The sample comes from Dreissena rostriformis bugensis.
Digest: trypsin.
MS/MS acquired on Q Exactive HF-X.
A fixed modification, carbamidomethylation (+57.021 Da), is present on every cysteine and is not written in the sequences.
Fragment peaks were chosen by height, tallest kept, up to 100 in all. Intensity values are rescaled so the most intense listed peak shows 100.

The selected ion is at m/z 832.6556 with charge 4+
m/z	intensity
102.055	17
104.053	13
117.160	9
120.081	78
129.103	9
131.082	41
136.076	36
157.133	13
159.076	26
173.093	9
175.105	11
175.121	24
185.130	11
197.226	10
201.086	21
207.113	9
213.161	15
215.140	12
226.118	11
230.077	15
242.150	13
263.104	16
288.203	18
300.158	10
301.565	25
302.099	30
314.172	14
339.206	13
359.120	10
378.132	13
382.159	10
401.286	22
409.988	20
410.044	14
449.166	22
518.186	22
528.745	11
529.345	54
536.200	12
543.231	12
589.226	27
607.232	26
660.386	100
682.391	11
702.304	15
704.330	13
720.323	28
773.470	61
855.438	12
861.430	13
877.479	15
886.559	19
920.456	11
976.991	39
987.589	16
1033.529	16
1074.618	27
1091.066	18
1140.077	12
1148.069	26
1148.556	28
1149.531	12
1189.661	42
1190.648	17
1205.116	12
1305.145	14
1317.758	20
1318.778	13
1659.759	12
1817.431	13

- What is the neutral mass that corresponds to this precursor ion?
  In daltons, 3326.593, from (m/z − 1.00728) × 4.

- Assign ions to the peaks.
  y1 (175.121); y2 (288.203); y3 (401.286); y4 (529.345); y5 (660.386); y6 (773.470); y7 (886.559); y10 (1189.661); y11 (1317.758); y14++ (855.438); y16++ (976.991); y17++ (1033.529); y19++ (1148.069); b2 (159.076); b5 (536.200); b6 (607.232); b7 (720.323); b5-H2O (518.186); b6-H2O (589.226); b7-H2O (702.304); a2 (131.082); internal AI-CO (157.133); internal AE-CO (173.093); internal AI (185.130); internal AE (201.086); internal TL (215.140); internal DN (230.077); internal QL (242.150); internal FD (263.104); internal DDA (302.099); internal IAE (314.172); internal NED (359.120); internal FDD (378.132); internal AFDD (449.166); immonium E (102.055); immonium M (104.053); immonium F (120.081); immonium Y (136.076)

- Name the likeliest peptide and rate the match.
  * SAFDDAIAELDNLNEDNYKDSTLIMQLLR, 99%

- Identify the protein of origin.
  14-3-3 protein epsilon (DPMN_015443, A0A9D4S663, Dreissena polymorpha), residues 197 to 225.

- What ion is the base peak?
  The ion at m/z 660.386 is y5, corresponding to the last 5 residues (MQLLR), charge 1+.